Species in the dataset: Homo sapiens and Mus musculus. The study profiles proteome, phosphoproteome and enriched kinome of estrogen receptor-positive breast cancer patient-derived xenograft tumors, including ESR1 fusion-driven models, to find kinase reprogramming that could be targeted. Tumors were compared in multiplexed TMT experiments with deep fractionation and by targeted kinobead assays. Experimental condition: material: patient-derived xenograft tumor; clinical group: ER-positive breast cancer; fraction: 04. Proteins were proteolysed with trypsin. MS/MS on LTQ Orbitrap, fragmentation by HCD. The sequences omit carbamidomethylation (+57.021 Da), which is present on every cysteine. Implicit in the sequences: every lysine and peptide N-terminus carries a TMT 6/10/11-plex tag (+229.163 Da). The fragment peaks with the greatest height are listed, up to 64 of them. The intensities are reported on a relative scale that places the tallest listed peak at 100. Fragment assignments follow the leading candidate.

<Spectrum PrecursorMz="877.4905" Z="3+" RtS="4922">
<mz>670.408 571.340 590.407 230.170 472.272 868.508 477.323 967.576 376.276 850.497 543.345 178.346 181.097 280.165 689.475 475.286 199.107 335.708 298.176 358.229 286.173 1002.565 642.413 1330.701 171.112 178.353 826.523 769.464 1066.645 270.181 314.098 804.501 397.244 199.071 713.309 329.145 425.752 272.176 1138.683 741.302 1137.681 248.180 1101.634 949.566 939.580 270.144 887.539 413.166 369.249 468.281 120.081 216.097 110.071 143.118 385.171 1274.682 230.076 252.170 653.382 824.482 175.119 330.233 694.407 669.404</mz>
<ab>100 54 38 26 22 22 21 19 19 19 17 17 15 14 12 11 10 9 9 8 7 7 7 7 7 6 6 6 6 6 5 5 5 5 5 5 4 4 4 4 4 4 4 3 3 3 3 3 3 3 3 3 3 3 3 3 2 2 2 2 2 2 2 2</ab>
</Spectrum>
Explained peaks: 143.118 int VA-CO | 171.112 int VA | 181.097 int PT-H2O | 199.107 int PT | 230.076 int GGD | 230.170 tag ion | 270.181 int VVA | 280.165 int VPT-H2O | 298.176 int VPT | 329.145 int VGGD | 330.233 a1 | 358.229 b1 | 369.249 int VVAV | 376.276 y1 | 397.244 int VVPT | 468.281 int PTVVA | 472.272 b2 | 477.323 y2 | 543.345 a3 | 571.340 b3 | 590.407 y3 | 642.413 a4 | 653.382 b4-NH3 | 670.408 b4 | 689.475 y4 | 804.501 y5 | 850.497 b6-H2O | 868.508 b6 | 887.539 y6-CH4SO | 939.580 a7 | 949.566 b7-H2O | 967.576 b7 | 1002.565 y7-CH4SO | 1066.645 b8 | 1101.634 y8-CH4SO | 1137.681 b9 | 1138.683 b9 iso1 | 1330.701 y11-CH4SO
First choice: QNVVPTVVAVGGDVDM[Oxidation]DVLTK
Match probability: 0.90
Precursor error: +3.6 ppm; Intensity explained: 80%; Backbone bonds with an ion: 13 of 20; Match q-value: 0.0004; Source protein: Collagen alpha-2(VI) chain (Col6a2, Q02788)